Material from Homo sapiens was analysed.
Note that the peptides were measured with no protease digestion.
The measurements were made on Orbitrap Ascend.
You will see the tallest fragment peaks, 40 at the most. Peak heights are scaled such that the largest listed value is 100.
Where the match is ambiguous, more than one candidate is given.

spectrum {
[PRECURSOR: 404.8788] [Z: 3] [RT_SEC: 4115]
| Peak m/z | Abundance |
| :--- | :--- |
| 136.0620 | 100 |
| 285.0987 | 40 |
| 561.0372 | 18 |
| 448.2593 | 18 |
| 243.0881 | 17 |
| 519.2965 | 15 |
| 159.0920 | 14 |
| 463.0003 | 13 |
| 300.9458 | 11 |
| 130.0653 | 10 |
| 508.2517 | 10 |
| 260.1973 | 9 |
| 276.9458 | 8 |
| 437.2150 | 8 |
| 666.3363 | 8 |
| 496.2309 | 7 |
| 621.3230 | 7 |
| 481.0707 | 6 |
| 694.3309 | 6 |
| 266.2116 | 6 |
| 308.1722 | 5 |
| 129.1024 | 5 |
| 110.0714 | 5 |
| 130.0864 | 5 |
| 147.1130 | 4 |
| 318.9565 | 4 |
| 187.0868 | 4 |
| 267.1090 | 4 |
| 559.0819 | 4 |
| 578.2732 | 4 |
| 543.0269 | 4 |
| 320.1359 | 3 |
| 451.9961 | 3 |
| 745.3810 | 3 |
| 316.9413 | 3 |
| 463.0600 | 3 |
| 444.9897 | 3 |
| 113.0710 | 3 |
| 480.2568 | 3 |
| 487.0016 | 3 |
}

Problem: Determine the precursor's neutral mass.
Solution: 1211.615 Da [(m/z − 1.00728) × 3].

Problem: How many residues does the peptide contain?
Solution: 11 amino acid residues.

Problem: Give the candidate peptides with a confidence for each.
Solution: AVHEAWAGMLK
Probability correct: 99%

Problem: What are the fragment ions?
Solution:
110.0714,H immonium
129.1024,y1-H2O
130.0864,y1-NH3
147.1130,y1
159.0920,W immonium
260.1973,y2
308.1722,b3
437.2150,b4
448.2593,y4
480.2568,a5
508.2517,b5
519.2965,y5
666.3363,a6
694.3309,b6

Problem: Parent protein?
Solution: Protein canopy homolog 4 (CNPY4, Q8N129), residues 15 to 25.

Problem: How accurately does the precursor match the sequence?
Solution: From the calculated m/z, 404.8780, an error of +2.0 ppm follows.

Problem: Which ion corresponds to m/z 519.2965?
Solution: mz=519.2965; ion=y5; description=the last 5 residues (AGMLK), charge 1+

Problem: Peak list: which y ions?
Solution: y1, y2, y4 and y5.